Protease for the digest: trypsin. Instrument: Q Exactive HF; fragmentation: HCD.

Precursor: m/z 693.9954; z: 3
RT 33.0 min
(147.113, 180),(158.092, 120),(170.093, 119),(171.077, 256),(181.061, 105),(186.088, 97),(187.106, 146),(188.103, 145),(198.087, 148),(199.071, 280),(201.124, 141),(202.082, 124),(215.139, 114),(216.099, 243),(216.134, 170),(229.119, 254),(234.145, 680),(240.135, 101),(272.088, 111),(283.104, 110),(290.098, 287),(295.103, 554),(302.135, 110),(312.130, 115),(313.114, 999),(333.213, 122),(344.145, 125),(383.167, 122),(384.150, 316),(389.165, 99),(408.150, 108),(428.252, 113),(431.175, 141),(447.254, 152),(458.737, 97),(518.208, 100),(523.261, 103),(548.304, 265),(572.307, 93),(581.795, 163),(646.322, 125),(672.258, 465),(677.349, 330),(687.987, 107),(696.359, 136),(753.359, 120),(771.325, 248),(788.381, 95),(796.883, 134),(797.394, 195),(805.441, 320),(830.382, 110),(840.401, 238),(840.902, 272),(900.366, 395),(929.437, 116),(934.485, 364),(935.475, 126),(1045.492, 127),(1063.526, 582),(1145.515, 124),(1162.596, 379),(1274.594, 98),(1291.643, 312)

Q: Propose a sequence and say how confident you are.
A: QSNASSDVEVEEKETNVSK (99%)

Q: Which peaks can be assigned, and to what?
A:
313.11: b3-NH3
234.15: y2
1063.53: y9
672.26: b7-H2O
900.37: b9-H2O
1162.60: y10
934.49: y8
677.35: y6
805.44: y7
384.15: b4-NH3
1291.64: y11
290.10: int. SSD
199.07: b2-NH3
840.90: y15++ isotope
548.30: y5
229.12: int. VE
771.33: b8-H2O
216.10: b2
840.40: y15++
147.11: y1
216.13: y2-H2O
581.80: y10++
447.25: y4
198.09: b2-H2O
187.11: int. VS
188.10: a2
201.12: int. VE-CO
431.18: int. SDVE
796.88: y14++
344.15: int. DVE
646.32: y11++
202.08: int. SN
333.21: y3
383.17: b4-H2O
158.09: int. NA-CO
312.13: b3-H2O
272.09: int. SSD-H2O
302.14: int. SDV
687.99: prec-H2O+++
523.26: y9-H2O++
389.17: int. SSDV
458.74: y8-H2O++
186.09: int. NA
788.38: y14-NH3++

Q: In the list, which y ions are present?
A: y1, y2, y3, y4, y5, y6, y7, y8, y9, y10, y11, y14 and y15.

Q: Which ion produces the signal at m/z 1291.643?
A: The peak at m/z 1291.643 comes from y11, that is, the last 11 residues (EVEEKETNVSK), charge 1+.